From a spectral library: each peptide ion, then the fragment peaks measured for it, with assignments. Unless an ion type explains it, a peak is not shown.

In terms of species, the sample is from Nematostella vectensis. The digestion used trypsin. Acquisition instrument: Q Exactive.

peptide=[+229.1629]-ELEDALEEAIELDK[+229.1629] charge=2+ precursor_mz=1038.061
#1 185.128 5 internal AL
#2 230.169 100 intact tag
#3 331.217 17 a1+
#4 359.212 57 b1+
#5 376.274 100 y1+
#6 444.301 13 a2+
#7 472.296 18 b2+
#8 474.276 6 y2-NH3+
#9 491.302 20 y2+
#10 573.343 7 a3+
#11 601.338 29 b3+
#12 604.384 28 y3+
#13 716.364 80 b4+
#14 733.425 32 y4+
#15 787.402 35 b5+
#16 846.508 29 y5+
#17 900.482 28 b6+
#18 917.546 26 y6+
#19 1029.053 26 parent-H2O++
#20 1029.527 22 b7+
#21 1046.592 29 y7+
#22 1158.570 30 b8+
#23 1175.632 25 y8+
#24 1229.603 39 b9+
#25 1288.714 17 y9+
#26 1342.685 22 b10+
#27 1359.748 22 y10+
#28 1471.728 14 b11+
#29 1603.816 12 y12+
#30 1699.835 17 b13+
Match probability: 0.99

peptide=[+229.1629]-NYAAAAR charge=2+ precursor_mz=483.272
#1 112.087 17 R-NH3 immonium
#2 115.086 12 internal AA-CO
#3 136.075 5 Y immonium
#4 143.081 5 internal AA
#5 157.108 3 y1-H2O+
#6 158.092 33 y1-NH3+
#7 175.118 100 y1+
#8 214.118 3 internal AAA
#9 229.129 20 y2-NH3+
#10 230.169 55 intact tag
#11 235.107 2 internal YA
#12 246.155 4 y2+
#13 285.154 2 internal AAAA
#14 300.165 8 y3-NH3+
#15 306.144 3 internal YAA
#16 316.217 7 a1+
#17 317.191 4 y3+
#18 344.212 21 b1+
#19 371.203 3 y4-NH3+
#20 377.181 3 internal YAAA
#21 388.229 7 y4+
#22 442.239 2 y5-NH3+
#23 459.266 11 y5+
#24 474.266 5 parent-H2O++
#25 474.757 12 parent-NH3++
#26 479.280 7 a2+
#27 507.274 23 b2+
#28 550.316 4 a3+
#29 578.311 40 b3+
#30 621.353 6 a4+
#31 622.328 14 y6+
#32 632.317 2 b4-NH3+
#33 649.348 70 b4+
#34 692.391 6 a5+
#35 703.358 2 b5-NH3+
#36 720.385 50 b5+
#37 763.425 2 a6+
#38 791.421 8 b6+
Match probability: 0.99

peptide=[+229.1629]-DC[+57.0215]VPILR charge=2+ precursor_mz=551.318
#1 112.087 9 R-NH3 immonium
#2 158.092 17 y1-NH3+
#3 175.118 100 y1+
#4 183.148 11 internal PI-CO
#5 211.143 12 internal PI
#6 230.169 42 intact tag
#7 271.175 15 y2-NH3+
#8 288.202 9 y2+
#9 324.226 6 internal PIL
#10 345.196 19 b1+
#11 477.231 8 a2+
#12 481.312 17 y4-NH3+
#13 498.338 17 y4+
#14 505.227 33 b2+
#15 542.309 5 parent-H2O++
#16 576.299 23 a3+
#17 597.404 6 y5+
#18 604.294 73 b3+
#19 701.346 15 b4+
#20 757.437 32 y6+
#21 786.432 11 a5+
#22 814.431 35 b5+
#23 927.520 8 b6+
Match probability: 0.99

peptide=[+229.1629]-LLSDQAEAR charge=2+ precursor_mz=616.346
#1 101.071 7 Q immonium
#2 102.055 12 E immonium
#3 112.087 12 R-NH3 immonium
#4 157.108 4 y1-H2O+
#5 158.092 23 y1-NH3+
#6 173.092 2 internal AE-CO
#7 175.118 62 y1+
#8 183.076 3 internal AE-H2O
#9 200.102 2 internal QA
#10 201.086 4 internal AE
#11 203.066 1 internal SD
#12 229.129 17 y2-NH3+
#13 230.170 82 intact tag
#14 244.092 4 internal DQ
#15 246.155 100 y2+
#16 272.123 1 internal AEA
#17 311.134 1 internal QAE-H2O
#18 315.129 1 internal DQA
#19 315.258 25 a1+
#20 329.145 2 internal QAE
#21 331.124 3 internal SDQ
#22 343.253 45 b1+
#23 358.171 3 y3-NH3+
#24 375.198 3 y3+
#25 402.161 2 internal SDQA
#26 428.343 3 a2+
#27 429.209 2 y4-NH3+
#28 444.172 1 internal DQAE
#29 444.208 2 internal LSDQ
#30 456.337 26 b2+
#31 515.373 2 a3+
#32 525.360 1 b3-H2O+
#33 543.369 13 b3+
#34 556.281 10 y5-H2O+
#35 574.293 63 y5+
#36 640.387 2 b4-H2O+
#37 658.395 71 b4+
#38 689.318 6 y6+
#39 758.341 1 y7-H2O+
#40 758.456 6 a5+
#41 768.441 3 b5-H2O+
#42 776.350 21 y7+
#43 786.453 34 b5+
#44 829.496 6 a6+
#45 839.477 1 b6-H2O+
#46 857.490 32 b6+
#47 872.410 1 y8-NH3+
#48 889.435 37 y8+
#49 958.535 9 a7+
#50 969.500 1 b7-NH3+
#51 986.533 38 b7+
Match probability: 0.99

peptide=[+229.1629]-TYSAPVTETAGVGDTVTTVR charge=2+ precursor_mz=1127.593
#1 112.087 4 R-NH3 immonium
#2 136.075 3 Y immonium
#3 157.108 2 y1-H2O+
#4 158.092 6 y1-NH3+
#5 169.133 9 internal PV-CO
#6 173.128 4 internal VT-CO
#7 175.119 54 y1+
#8 197.128 5 internal PV
#9 201.123 7 internal VT
#10 230.170 71 intact tag
#11 257.160 6 y2-NH3+
#12 274.187 7 y2+
#13 280.165 2 internal PVT-H2O
#14 298.176 5 internal PVT
#15 303.222 22 a1+
#16 331.217 67 b1+
#17 358.208 3 y3-NH3+
#18 375.234 7 y3+
#19 427.219 3 internal PVTE
#20 459.254 4 y4-NH3+
#21 466.286 18 a2+
#22 494.280 48 b2+
#23 553.317 20 a3+
#24 563.302 14 b3-H2O+
#25 575.350 5 y5+
#26 624.354 40 a4+
#27 634.338 20 b4-H2O+
#28 652.349 100 b4+
#29 658.389 3 y6-H2O+
#30 676.397 87 y6+
#31 749.401 9 b5+
#32 773.416 3 y7-H2O+
#33 791.423 4 y7+
#34 820.474 8 a6+
#35 848.463 28 b6+
#36 947.509 4 y9+
#37 949.516 8 b7+
#38 1004.535 16 y10+
#39 1060.548 5 b8-H2O+
#40 1075.574 13 y11+
#41 1078.560 14 b8+
#42 1118.587 5 parent-H2O++
#43 1176.618 19 y12+
#44 1179.608 10 b9+
#45 1232.632 8 b10-H2O+
#46 1250.643 7 b10+
#47 1305.661 8 y13+
#48 1505.781 4 y15+
#49 1578.781 6 b14+
#50 1584.811 4 y16-H2O+
#51 1602.829 50 y16+
#52 1673.867 9 y17+
#53 1760.899 8 y18+
#54 1923.960 5 y19+
Match probability: 0.99

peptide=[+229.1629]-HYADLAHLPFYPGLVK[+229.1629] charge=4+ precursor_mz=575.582
#1 110.071 100 H immonium
#2 120.081 9 F immonium
#3 136.075 61 Y immonium
#4 155.081 30 internal PG
#5 217.133 13 internal PF-CO
#6 230.169 34 intact tag
#7 245.128 26 internal PF
#8 268.164 13 internal PGL
#9 367.229 7 b1+
#10 376.274 92 y1+
#11 408.188 8 internal PFY
#12 450.741 11 b6++
#13 475.342 57 y2+
#14 530.293 7 b2+
#15 562.264 7 internal PFYPG
#16 588.425 9 y3+
#17 645.447 29 y4+
#18 716.351 12 b4+
#19 742.499 16 y5+
#20 829.440 14 b5+
#21 900.474 55 b6+
#22 1037.533 78 b7+
#23 1394.739 17 b10+
#24 1557.794 11 b11+
Match probability: 0.99